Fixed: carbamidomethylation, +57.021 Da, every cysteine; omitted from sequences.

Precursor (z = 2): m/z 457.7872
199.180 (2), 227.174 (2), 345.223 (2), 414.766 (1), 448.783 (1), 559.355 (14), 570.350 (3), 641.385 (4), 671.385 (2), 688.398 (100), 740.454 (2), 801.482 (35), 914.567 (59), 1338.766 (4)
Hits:
1. IIEK[hydroxyisobutyryl]AVR, 0.90
Mods: hydroxyisobutyrylation on K4; Share of listed intensity explained: 97%; Backbone bonds with an ion: 6 of 6; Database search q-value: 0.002; Protein match: 2-hydroxyacyl-CoA lyase 1 (Hacl1, Q9QXE0); Species: Mus musculus; Peptide ends: one end was not made by the enzyme
Ion assignments:
| m/z | ion |
|---|---|
| 199.180 | a2 |
| 227.174 | b2 |
| 345.223 | y3 |
| 448.783 | parent-H2O 2+ |
| 559.355 | y4 |
| 570.350 | b4 |
| 641.385 | b5 |
| 688.398 | y5 |
| 740.454 | b6 |
| 801.482 | y6 |
| 914.567 | parent |

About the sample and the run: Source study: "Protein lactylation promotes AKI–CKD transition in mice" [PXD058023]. Sample from Mus musculus. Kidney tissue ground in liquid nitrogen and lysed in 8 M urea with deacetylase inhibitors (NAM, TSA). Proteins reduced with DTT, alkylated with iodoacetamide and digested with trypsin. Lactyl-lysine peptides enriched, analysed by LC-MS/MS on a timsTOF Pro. Digest: trypsin. Source instrument: timsTOF Pro. Processing: isotope clusters collapsed and converted to charge 1; other peaks left as measured.